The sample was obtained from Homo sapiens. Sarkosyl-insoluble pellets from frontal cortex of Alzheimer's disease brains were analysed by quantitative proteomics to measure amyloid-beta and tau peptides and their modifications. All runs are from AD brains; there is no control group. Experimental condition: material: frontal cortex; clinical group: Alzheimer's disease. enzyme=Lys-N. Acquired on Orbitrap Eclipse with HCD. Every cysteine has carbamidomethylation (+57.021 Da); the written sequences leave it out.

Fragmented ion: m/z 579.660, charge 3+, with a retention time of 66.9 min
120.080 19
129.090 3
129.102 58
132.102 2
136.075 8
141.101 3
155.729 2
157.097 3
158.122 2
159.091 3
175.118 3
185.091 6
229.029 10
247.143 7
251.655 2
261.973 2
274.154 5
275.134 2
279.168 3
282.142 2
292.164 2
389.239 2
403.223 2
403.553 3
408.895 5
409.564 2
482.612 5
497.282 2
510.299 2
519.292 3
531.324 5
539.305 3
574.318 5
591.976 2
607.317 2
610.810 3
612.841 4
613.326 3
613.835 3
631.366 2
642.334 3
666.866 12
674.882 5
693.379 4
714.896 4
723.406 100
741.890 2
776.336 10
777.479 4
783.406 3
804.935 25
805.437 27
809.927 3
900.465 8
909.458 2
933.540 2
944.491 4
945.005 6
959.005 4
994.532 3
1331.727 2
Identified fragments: {"y1": 132.102, "imm Y": 136.075, "b2-H2O": 274.154, "b2-NH3": 275.134, "b2": 292.164, "y6(2+)": 389.239, "y8(2+)": 510.299, "y10(2+)": 631.366, "y11(2+)": 674.882, "y12-NH3(2+)": 714.896, "y12(2+)": 723.406, "y6": 777.479, "y13(2+)": 804.935, "y13(2+) isotope": 805.437, "y11-NH3": 1331.727}
Candidates, best first: {"KYPSLELERRGYLL": "99%"}
Theoretical neutral mass: 1735.9621 Da
Explained intensity: 44%
Bond coverage: 7 of 13
From protein: Heterochromatin protein 1-binding protein 3 (HP1BP3, Q5SSJ5)
Residues: 190-203
Taxon: Homo sapiens
Precursor neutral mass: 1735.958 Da